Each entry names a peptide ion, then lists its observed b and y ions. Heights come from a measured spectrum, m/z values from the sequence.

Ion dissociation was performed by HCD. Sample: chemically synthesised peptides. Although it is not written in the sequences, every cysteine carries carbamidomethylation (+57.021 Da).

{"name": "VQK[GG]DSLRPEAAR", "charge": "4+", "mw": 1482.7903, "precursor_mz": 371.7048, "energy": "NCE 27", "mz_array": [175.119, 228.134, 235.640, 246.156, 272.148, 317.193, 350.198, 406.741, 419.562, 437.233, 446.236, 450.257, 462.248, 471.262, 507.770, 543.289, 628.839, 655.347], "intensity_array": [5, 14, 2, 3, 5, 8, 15, 29, 10, 30, 2, 77, 1, 2, 100, 22, 2, 2], "ann": ["y1", "b2", "b3^2", "y2", "y5^2", "y3", "y6^2", "y7^2", "y10^3", "b11^3", "y4", "y8^2", "y11^3", "b7^2", "y9^2", "y5", "y10^2", "b11^2"]}

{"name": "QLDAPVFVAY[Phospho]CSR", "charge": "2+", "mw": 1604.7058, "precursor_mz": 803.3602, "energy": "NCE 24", "mz_array": [175.119, 242.150, 357.177, 422.182, 428.214, 589.757, 736.248, 835.317, 982.385, 1178.506, 1364.570], "intensity_array": [6, 18, 17, 6, 32, 52, 49, 26, 49, 100, 36], "ann": ["y1", "b2", "b3", "y3", "b4", "y9^2", "y5", "y6", "y7", "y9", "y11"]}

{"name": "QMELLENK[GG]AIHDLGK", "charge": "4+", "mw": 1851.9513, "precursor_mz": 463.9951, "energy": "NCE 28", "mz_array": [147.113, 204.134, 228.134, 260.106, 285.156, 317.218, 332.526, 341.698, 370.540, 377.216, 389.149, 413.554, 432.245, 451.249, 488.944, 498.285, 502.233, 555.307, 569.304, 615.317, 619.828, 676.370, 682.388, 732.912, 753.425, 797.433], "intensity_array": [24, 18, 4, 8, 14, 23, 4, 6, 7, 25, 19, 6, 31, 43, 9, 45, 30, 100, 45, 10, 94, 52, 19, 17, 29, 6], "ann": ["y1", "y2", "y6^3", "b2", "y5^2", "y3", "y8^3", "y6^2", "y9^3", "y7^2", "b3", "y10^3", "y4", "y11^3", "y12^3", "y8^2", "b4", "y9^2", "y5", "b5", "y10^2", "y11^2", "y6", "y12^2", "y7", "y13^2"]}

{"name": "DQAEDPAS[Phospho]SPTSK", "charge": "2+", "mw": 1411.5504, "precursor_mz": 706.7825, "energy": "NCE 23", "mz_array": [147.113, 234.145, 244.093, 315.130, 432.245, 444.173, 519.277, 559.199, 585.240, 649.269, 656.252, 686.276, 727.289, 854.366, 969.392, 981.320, 1098.435, 1169.472], "intensity_array": [4, 4, 96, 51, 29, 52, 14, 60, 22, 15, 3, 13, 8, 100, 79, 4, 27, 75], "ann": ["y1", "y2", "b2", "b3", "y4", "b4", "y5", "b5", "y11^2", "y12^2", "b6", "y6", "b7", "y8", "y9", "b9", "y10", "y11"]}

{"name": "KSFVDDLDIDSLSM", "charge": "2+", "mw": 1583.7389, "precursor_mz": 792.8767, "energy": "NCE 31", "mz_array": [150.058, 237.090, 460.722, 462.271, 577.298, 618.293, 692.325, 718.351, 805.409, 920.436, 1033.520, 1148.547, 1235.579, 1348.663], "intensity_array": [42, 100, 7, 7, 10, 13, 9, 8, 21, 59, 23, 27, 39, 18], "ann": ["y1", "y2", "b8^2", "b4", "b5", "b11^2", "b6", "b13^2", "b7", "b8", "b9", "b10", "b11", "b12"]}